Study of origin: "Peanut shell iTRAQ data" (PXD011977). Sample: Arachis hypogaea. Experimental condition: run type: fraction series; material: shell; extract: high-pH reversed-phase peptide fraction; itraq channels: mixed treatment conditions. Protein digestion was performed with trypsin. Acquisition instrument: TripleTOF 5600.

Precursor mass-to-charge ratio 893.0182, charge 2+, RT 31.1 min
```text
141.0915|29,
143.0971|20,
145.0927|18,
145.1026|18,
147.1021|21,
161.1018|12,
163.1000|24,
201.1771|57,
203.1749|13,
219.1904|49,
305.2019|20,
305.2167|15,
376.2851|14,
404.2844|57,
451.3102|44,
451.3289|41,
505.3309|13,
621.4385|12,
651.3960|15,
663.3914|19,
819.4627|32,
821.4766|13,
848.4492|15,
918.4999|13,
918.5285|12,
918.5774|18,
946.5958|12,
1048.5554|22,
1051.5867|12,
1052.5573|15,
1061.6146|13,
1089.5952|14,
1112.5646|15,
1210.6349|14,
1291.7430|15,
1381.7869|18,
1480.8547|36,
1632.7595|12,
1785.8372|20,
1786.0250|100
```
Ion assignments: 451.3102 y1 +K[iTRAQ8plex], 1381.7869 y10, 404.2844 b1 +[iTRAQ8plex]-V, 505.3309 b2 +T, 663.3914 b4 +AS, 918.4999 b6-H2O, 376.2851 a1, 305.2167 intact tag
Best candidate: [iTRAQ8plex]-VTASWSDLGLK[iTRAQ8plex]
Probability correct: 90%
Modifications: an iTRAQ 8-plex tag on the N-terminus and an iTRAQ 8-plex tag on K11 | Theoretical neutral mass: 1784.0294 Da | Mass error: -4.2 ppm | Explained intensity: 21% | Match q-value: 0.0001 | Observed mass: 1784.022 Da | Order taken from the database: A3-S4, W5-L10